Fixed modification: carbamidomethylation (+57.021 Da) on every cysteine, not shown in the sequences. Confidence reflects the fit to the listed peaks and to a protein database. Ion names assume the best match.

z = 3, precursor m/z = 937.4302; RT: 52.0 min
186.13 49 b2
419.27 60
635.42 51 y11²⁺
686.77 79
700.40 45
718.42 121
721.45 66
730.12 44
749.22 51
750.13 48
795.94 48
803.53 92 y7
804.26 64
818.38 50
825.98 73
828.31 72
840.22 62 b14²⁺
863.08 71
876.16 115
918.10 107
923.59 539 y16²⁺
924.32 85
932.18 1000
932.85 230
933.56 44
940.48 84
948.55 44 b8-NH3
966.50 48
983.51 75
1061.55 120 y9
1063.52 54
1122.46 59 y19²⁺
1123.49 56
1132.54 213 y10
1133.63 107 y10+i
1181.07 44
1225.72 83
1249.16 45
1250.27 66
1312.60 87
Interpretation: (carb)-AAEHDELRQAFETHAEESANQVER (unlikely)

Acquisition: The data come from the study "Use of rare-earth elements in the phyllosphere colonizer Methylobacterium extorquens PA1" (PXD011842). Organism: Methylorubrum extorquens PA1. Recorded for this sample: strain: PA1; material: bacterial cells; setting: in planta (Arabidopsis thaliana phyllosphere). Enzyme: trypsin. Note that the data were acquired on Orbitrap Fusion with HCD fragmentation. Expect fragment mass errors of up to 0.5 m/z.